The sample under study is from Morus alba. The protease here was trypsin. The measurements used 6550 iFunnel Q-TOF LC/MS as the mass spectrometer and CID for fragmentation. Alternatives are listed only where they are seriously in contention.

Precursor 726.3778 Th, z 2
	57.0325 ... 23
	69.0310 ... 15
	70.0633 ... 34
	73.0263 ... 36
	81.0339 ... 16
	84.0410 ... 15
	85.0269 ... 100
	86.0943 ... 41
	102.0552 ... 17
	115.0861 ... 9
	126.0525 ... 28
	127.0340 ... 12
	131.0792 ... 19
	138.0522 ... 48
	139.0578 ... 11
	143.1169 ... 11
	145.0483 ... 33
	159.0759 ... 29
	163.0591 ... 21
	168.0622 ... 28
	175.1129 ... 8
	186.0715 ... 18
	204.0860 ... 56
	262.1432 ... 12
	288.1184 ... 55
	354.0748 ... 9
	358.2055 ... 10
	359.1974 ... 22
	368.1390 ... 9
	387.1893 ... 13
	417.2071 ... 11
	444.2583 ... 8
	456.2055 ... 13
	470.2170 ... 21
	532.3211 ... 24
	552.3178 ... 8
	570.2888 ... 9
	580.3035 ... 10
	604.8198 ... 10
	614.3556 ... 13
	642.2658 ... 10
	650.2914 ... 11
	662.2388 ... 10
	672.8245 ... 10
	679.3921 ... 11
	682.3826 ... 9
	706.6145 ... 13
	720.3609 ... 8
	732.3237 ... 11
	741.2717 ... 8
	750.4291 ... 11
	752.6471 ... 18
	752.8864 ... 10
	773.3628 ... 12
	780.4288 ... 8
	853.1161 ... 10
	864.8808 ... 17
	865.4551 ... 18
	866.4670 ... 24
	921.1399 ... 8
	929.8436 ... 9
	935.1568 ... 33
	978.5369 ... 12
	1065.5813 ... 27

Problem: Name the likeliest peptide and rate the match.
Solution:
1) SAEVSIDAFPFLR (very strong)

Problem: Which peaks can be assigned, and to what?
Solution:
532.3211 → y4
679.3921 → y5
750.4291 → y6
865.4551 → y7
978.5369 → y8
1065.5813 → y9
159.0759 → b2
288.1184 → b3
387.1893 → b4
773.3628 → b8
456.2055 → b5-H2O
131.0792 → a2
70.0633 → immonium P
86.0943 → immonium L/I
102.0552 → immonium E